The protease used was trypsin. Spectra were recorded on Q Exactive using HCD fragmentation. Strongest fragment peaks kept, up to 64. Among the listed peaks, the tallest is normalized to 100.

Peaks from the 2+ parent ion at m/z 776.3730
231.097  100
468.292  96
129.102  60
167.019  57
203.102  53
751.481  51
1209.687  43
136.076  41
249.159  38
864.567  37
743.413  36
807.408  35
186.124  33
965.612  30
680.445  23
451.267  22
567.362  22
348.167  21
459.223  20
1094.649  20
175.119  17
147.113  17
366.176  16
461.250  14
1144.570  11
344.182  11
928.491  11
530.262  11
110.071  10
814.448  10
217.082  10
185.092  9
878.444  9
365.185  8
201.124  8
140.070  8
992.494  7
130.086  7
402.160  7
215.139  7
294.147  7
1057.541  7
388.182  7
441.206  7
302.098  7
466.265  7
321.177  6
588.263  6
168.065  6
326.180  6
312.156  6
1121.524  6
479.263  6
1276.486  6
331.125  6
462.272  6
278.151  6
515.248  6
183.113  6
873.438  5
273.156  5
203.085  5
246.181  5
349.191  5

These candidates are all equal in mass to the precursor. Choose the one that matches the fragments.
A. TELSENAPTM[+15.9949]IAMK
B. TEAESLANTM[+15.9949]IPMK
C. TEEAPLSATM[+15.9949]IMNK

The answer is A.

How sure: highly likely
Could also be: TELSENAPTMIAM[+15.9949]K - less likely
Fragment matches (first sequence): 129.102 = y1-H2O, 130.086 = y1-NH3, 147.113 = y1, 203.102 = a2, 231.097 = b2, 278.151 = y2, 331.125 = int(SEN), 344.182 = b3, 349.191 = y3, 402.160 = int(SENA), 459.223 = int(PTM[+15.9949]I), 462.272 = y4, 530.262 = int(PTM[+15.9949]IA), 743.413 = y7-CH4SO, 807.408 = y7, 814.448 = y8-CH4SO, 878.444 = y8, 928.491 = y9-CH4SO, 992.494 = y9, 1121.524 = y10, 1144.570 = y11-CH4SO